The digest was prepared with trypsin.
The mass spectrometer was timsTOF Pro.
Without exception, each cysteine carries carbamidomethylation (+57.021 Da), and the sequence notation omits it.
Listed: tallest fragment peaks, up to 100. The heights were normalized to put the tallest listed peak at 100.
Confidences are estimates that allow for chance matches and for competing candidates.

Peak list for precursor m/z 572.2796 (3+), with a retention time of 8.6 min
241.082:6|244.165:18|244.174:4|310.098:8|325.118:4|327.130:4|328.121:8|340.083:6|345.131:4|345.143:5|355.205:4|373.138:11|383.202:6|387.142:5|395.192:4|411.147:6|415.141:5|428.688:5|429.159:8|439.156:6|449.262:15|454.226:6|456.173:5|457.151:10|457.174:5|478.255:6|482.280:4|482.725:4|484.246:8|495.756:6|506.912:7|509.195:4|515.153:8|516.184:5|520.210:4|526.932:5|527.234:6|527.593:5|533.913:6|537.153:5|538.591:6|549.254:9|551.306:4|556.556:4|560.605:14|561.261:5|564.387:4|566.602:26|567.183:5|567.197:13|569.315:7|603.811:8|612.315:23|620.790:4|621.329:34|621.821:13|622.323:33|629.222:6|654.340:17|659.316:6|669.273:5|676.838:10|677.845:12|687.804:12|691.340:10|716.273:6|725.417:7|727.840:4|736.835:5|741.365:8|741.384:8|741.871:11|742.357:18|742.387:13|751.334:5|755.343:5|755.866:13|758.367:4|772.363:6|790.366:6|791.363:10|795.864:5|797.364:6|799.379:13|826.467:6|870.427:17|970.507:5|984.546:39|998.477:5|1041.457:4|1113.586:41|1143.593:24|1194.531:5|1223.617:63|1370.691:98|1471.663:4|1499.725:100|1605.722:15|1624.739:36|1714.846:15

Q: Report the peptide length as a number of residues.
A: Peptide length = 15 residues.

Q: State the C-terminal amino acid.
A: Lysine, i.e. K.

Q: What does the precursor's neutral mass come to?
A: 1713.817 Da, from (m/z − 1.00728) × 3.

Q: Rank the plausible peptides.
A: TNEEQESATRPEVPK
Posterior probability: 0.99

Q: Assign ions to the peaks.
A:
mz,ion
244.165,y2
725.417,y6
826.467,y7
449.262,y8^2
984.546,y9
1113.586,y10
621.329,y11^2
1370.691,y12
1499.725,y13
345.143,b3
1471.663,b13
1223.617,y11-18
612.315,y11-18^2
676.838,y12-18^2
741.365,y13-18^2
741.871,y13-17^2
327.130,b3-18
456.173,b4-18
457.151,b4-17
566.602,p-17^3
383.202,int RPE

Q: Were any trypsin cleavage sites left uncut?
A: Count: 0.